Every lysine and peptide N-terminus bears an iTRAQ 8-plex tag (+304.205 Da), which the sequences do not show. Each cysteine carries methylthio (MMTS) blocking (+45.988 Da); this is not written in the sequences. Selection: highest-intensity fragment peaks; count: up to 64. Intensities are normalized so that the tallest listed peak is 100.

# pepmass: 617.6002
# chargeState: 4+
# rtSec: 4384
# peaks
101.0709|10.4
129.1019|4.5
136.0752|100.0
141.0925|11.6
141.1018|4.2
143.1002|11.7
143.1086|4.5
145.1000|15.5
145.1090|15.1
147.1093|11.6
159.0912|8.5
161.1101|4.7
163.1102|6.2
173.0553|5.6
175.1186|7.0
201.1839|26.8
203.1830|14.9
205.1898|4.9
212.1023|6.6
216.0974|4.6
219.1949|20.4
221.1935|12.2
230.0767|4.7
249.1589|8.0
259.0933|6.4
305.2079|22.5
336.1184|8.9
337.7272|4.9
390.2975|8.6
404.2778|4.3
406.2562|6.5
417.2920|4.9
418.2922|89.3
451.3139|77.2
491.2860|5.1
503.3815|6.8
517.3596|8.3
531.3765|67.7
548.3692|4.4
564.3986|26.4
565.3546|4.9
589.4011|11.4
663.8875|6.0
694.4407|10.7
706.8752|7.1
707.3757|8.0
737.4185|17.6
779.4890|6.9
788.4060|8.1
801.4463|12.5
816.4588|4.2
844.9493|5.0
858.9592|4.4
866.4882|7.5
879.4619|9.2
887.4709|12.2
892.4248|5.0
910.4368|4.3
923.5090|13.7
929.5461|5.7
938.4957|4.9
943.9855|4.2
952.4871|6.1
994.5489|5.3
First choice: ILYGDGAFDRYLSQIK
Estimated confidence: 0.99
Modified residues: only the fixed ones | Calculated monoisotopic mass: 2466.3732 Da | Cleavages seen: 13 of 15 | Residues the ladder does not order: D9-R10, S13-Q14
Interpreted peaks: 136.0752 -> imm(Y); 418.2922 -> b1; 451.3139 -> y1; 531.3765 -> b2; 564.3986 -> y2; 737.4185 -> y9 2+; 923.5090 -> b6; 801.4463 -> y11 2+; 887.4709 -> y13 2+; 694.4407 -> b3; 101.0709 -> imm(Q); 879.4619 -> b13-H2O 2+; 336.1184 -> int(YGD); 390.2975 -> a1; 788.4060 -> b11 2+; 707.3757 -> b10 2+ 13C; 866.4882 -> b5; 706.8752 -> b10 2+; 779.4890 -> y4; 503.3815 -> a2; 952.4871 -> b14 2+; 663.8875 -> y8 2+; 173.0553 -> int(GD); 994.5489 -> b7; 844.9493 -> b12 2+; 230.0767 -> int(GDG); 216.0974 -> int(SQ); 858.9592 -> y12 2+; 943.9855 -> b14-NH3 2+

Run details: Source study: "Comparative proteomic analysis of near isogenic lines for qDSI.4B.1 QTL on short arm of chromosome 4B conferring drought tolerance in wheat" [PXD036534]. The material is from Triticum aestivum. Experimental condition: strain: near-isogenic line pair qDSI.4B.1-8; material: flag leaf; time: 7 days after anthesis; fraction: 8. Digestion: trypsin. The experiment used Q Exactive HF as its mass spectrometer.